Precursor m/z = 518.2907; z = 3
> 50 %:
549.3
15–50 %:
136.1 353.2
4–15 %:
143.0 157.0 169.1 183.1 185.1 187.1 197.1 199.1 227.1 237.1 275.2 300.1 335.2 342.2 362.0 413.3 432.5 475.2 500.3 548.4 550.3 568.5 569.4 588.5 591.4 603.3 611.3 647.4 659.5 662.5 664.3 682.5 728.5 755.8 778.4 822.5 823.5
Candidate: LLDAVDTYIPVPAR(+10.01)
P(correct): 99%
Modified residues: a heavy SILAC label on R14
Formula: C65[13C]6H115N13[15N]4O21
Explained intensity: 55%
Cleavages seen: 6 of 13
Taxon: Homo sapiens
Precursor neutral mass: 1551.850 Da
Residues whose order the peaks leave open: L1-D3, A4-T7, P10-V11, P12-A13
Labelled peaks: 136.1 Y immonium | 185.1 y1 | 199.1 a2 | 275.2 y5++ | 335.2 y3-H2O | 342.2 b3 | 353.2 y3 | 549.3 y5 | 550.3 y5 iso1 | 662.5 y6 | 728.5 b7

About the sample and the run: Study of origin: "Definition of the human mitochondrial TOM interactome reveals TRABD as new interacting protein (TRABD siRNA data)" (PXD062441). Origin (species): Homo sapiens. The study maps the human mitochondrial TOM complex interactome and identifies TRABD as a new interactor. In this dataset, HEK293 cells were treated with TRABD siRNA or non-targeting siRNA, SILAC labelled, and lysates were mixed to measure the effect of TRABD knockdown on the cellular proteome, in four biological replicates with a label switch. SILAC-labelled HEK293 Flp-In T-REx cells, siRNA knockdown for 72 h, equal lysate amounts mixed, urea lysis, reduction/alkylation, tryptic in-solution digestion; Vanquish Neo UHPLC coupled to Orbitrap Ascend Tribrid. Recorded for this sample: strain: HEK293 Flp-In T-REx; material: whole cell lysate; medium: SILAC DMEM high glucose with 10% dialyzed FBS; time: 72 h after siRNA transfection; silac mix: TRABD siRNA versus non-targeting siRNA. Proteins were proteolysed with trypsin. Tandem mass spectra were obtained on Orbitrap Ascend by means of HCD fragmentation. MS2 resolution: low (0.5 m/z tolerance).